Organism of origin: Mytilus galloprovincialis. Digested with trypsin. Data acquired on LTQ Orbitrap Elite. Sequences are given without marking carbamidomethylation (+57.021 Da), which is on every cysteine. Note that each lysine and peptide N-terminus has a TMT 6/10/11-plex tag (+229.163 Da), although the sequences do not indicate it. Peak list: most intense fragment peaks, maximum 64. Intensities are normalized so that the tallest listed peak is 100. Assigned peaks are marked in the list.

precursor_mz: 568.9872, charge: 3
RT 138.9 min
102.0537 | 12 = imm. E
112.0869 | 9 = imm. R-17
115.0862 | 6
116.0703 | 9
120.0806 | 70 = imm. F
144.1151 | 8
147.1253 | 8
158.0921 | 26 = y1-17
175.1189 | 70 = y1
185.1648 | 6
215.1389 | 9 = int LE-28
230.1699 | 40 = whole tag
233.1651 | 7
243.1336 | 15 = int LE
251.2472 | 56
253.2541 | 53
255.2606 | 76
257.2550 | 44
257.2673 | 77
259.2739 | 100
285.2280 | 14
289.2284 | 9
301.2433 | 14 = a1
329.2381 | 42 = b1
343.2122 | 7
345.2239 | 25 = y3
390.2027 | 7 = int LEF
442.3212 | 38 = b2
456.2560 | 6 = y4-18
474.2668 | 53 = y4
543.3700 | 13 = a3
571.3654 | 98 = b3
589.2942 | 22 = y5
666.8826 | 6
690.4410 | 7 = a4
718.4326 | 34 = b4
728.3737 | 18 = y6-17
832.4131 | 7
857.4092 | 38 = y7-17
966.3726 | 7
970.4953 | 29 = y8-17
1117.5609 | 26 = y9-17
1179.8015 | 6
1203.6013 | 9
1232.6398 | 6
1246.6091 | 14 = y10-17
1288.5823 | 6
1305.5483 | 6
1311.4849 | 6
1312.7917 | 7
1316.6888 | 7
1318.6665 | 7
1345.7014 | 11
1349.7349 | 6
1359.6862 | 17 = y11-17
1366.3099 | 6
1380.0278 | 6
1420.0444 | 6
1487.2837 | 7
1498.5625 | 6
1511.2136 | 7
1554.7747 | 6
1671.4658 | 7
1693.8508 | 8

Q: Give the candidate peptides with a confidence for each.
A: VLEFLERDEGIR
P(correct): 0.99

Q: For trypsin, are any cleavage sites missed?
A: The number of missed sites is 1: after R7.

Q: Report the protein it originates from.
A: Calponin-homology (CH) domain-containing protein (MGAL_10B092334A, A0A8B6CFZ5), residues 98 to 109; it is shared, with other genes numbering 1.

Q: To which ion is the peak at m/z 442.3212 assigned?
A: m/z 442.3212 is due to b2, that is, the first 2 residues (VL), charge 1+.

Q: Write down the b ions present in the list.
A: b1, b2, b3 and b4.